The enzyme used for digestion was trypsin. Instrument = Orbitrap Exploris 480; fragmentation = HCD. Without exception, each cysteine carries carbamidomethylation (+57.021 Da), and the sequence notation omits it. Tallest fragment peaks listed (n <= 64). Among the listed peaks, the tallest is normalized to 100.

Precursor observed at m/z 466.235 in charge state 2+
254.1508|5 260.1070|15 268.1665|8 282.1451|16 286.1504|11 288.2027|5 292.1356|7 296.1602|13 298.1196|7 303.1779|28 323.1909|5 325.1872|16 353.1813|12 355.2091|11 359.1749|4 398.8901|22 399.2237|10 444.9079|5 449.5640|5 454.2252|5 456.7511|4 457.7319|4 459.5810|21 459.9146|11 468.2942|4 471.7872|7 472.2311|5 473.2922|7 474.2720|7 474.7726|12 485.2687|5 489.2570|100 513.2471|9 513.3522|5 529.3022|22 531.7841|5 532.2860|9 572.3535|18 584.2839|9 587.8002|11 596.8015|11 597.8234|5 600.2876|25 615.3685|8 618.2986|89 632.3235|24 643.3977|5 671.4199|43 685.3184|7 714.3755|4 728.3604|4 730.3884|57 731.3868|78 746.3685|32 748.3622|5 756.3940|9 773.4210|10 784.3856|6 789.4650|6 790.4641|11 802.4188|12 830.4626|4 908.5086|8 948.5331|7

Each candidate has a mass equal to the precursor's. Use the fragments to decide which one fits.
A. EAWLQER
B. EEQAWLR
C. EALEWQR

Result: C, EALEWQR. Matches (b and y ions) = 2 for A, 2 for B and 5 for C.

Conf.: firm, 99%
Peaks accounted for:
286.1504,y2-NH3
296.1602,b3-H2O
303.1779,y2
472.2311,y3-NH3
489.2570,y3
600.2876,y4-H2O
618.2986,y4
731.3868,y5
802.4188,y6